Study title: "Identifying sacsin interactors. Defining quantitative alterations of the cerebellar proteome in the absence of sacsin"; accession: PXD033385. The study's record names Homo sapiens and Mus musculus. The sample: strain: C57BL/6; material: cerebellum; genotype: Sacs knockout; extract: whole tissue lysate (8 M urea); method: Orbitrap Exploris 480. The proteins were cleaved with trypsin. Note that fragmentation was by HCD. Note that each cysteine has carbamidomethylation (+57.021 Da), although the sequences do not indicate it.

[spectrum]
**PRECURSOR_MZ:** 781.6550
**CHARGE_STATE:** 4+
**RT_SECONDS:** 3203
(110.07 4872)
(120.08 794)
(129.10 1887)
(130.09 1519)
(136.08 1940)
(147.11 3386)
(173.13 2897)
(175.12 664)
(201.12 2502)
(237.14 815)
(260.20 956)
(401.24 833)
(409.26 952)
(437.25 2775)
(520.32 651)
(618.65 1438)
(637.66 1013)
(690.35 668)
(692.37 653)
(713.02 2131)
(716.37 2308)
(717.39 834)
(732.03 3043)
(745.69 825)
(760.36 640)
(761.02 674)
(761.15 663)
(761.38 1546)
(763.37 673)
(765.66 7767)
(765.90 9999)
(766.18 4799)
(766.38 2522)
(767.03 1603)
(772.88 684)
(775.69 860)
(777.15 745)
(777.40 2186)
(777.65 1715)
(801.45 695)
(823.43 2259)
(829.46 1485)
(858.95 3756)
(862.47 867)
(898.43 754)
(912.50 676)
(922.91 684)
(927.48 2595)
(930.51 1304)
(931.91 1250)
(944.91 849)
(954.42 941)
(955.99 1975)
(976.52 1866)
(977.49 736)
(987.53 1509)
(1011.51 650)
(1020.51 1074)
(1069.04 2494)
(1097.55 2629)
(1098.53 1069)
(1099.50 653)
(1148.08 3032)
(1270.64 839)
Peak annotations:
y1 +R	175.12
y6	692.37
y14^2+	823.43
y15^2+ +A	858.95
y16^2+ +H	927.48
y16^3+	618.65
y17^2+ +G	955.99
y17^3+	637.66
y18^2+ +E	1020.51
y19^2+ +P	1069.04
y19^3+	713.02
y20^2+ +G	1097.55
y20^3+	732.03
y21^2+ +T	1148.08
b6	716.37
b7 +I	829.46
b8 +T	930.51
b9 +G	987.53
b12 +PEG	1270.64
y18-18^2+	1011.51
b8-18	912.50
prec-18^4+	777.15
prec-17^4+	777.40
int LS-28	173.13
int LS	201.12
immonium H	110.07
immonium F	120.08
prec-17^4+ iso1	777.65
Candidates, best first: {"RILEM(ox)GITGPEGHALSRPEELEAEAVFR": 0.90}
Elemental formula: C135H219N39O44S; Matched intensity: 47%; Precursor neutral mass: 3122.591 Da; Order taken from the database: R1-G6, L15-E22, A23-F27